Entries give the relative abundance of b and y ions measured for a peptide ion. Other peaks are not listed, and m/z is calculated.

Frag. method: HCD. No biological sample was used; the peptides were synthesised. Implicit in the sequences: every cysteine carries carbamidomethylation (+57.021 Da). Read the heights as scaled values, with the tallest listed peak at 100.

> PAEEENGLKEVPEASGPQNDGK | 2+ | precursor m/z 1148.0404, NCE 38
169.097 44 b2
204.134 34 y2
298.140 62 b3
319.161 24 y3
427.182 48 b4
433.204 37 y4
556.225 30 b5
658.315 44 y6
670.268 13 b6
715.337 52 y7
727.289 26 b7
802.369 45 y8
840.373 21 b8
873.406 21 y9
968.468 14 b9
1097.511 31 b10
1099.501 100 y11
1196.579 36 b11
1198.570 20 y12
1455.707 11 y14

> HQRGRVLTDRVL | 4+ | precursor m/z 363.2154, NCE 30
132.102 13 y1
211.617 4 b3^2
212.454 7 b5^3
231.170 4 y2
245.477 4 b6^3
266.125 4 b2
283.172 4 b7^3
316.854 4 b8^3
318.178 9 b5^2
355.197 24 b9^3
358.719 11 y6^2
387.271 24 y3
407.230 18 b10^3
424.254 5 b7^2
438.265 100 y11^3
440.253 2 b11^3
502.298 31 y4
514.814 11 y9^2
532.291 24 b9^2
603.346 33 y5
716.430 7 y6

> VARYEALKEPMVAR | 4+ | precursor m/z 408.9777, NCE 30
171.113 7 b2
173.116 3 y3^2
175.119 32 y1
246.156 56 y2
287.163 43 y5^2
310.164 2 b5^2
327.214 5 b3
345.224 85 y3
345.682 2 b6^2
354.198 2 b9^3
386.549 2 b10^3
415.731 7 y7^2
466.272 2 b8^2
476.265 26 y4
488.266 3 y12^3
490.277 3 b4
507.792 4 y9^2
511.945 29 y13^3
530.793 23 b9^2
573.318 100 y5
579.319 26 b10^2
619.320 8 b5
644.840 4 b11^2
690.357 8 b6
702.360 20 y6
803.441 15 b7
830.455 5 y7
931.536 2 b8
1060.579 1 b9

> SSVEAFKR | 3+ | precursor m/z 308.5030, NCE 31
175.071 8 b2
175.119 51 y1
225.645 6 y3^2
261.163 10 y4^2
303.214 19 y2
325.685 10 y5^2
375.219 7 y6^2
418.735 2 y7^2
450.282 27 y3
521.319 72 y4
650.362 100 y5
749.430 1 y6

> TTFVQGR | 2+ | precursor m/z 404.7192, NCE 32
175.119 24 y1
203.103 16 b2
232.140 9 y2
360.199 42 y3
459.267 59 y4
606.336 100 y5
707.383 13 y6

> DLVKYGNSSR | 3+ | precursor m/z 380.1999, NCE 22
175.119 5 y1
229.118 21 b2
262.151 4 y2
328.187 1 b3
349.183 9 y3
406.206 43 y7^2
455.741 100 y8^2
463.226 3 y4
512.283 3 y9^2
520.247 12 y5
676.366 2 b6
683.311 46 y6
811.406 1 y7

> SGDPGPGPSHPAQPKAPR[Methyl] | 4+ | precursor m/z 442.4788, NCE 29
145.061 36 b2
189.135 1 y1
260.088 34 b3
286.187 5 y2
291.690 15 y5^2
293.512 4 y8^3
339.198 7 y9^3
357.224 9 y3
400.560 18 y11^3
414.162 2 b5
419.567 19 y12^3
439.764 62 y8^2
451.918 100 y13^3
470.925 69 y14^3
485.319 3 y4
503.276 80 y15^3
508.293 9 y9^2
541.618 4 y16^3
551.809 5 y10^2
582.372 36 y5
600.336 25 y11^2
628.847 44 y12^2
677.373 35 y13^2
705.884 46 y14^2
710.431 3 y6
781.468 2 y7
878.521 17 y8